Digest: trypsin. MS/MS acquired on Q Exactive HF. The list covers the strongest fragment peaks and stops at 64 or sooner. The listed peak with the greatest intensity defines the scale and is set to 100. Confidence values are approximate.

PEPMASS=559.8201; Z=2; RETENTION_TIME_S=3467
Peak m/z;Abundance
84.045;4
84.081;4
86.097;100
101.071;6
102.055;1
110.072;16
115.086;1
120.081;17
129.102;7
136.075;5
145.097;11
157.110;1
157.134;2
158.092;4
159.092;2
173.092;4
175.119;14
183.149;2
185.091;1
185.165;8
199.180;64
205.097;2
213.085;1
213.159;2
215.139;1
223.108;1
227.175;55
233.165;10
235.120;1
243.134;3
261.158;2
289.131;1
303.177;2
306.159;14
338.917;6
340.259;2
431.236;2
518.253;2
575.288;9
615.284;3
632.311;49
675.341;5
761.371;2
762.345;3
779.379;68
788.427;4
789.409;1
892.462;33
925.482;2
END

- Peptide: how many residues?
  11 residues in total.

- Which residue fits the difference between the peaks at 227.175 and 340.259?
  Difference 113.084, in line with leucine or isoleucine (L/I) (residue mass 113.084).

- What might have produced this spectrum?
  ILIFGGSQGAR (prob. 0.99)

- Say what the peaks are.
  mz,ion
175.119,y1
303.177,y3
431.236,y4
575.288,y6
632.311,y7
779.379,y8
892.462,y9
227.175,b2
340.259,b3
157.110,y1-H2O
158.092,y1-NH3
615.284,y7-NH3
761.371,y8-H2O
762.345,y8-NH3
199.180,a2
205.097,int(FG)
233.165,int(IF-CO)
261.158,int(IF)
84.045,imm Q-NH3
86.097,imm L/I
101.071,imm Q
120.081,imm F

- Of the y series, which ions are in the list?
  y1, y3, y4, y6, y7, y8 and y9.

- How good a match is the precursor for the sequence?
  Calculated m/z 559.8195 implies an error of +1.1 ppm.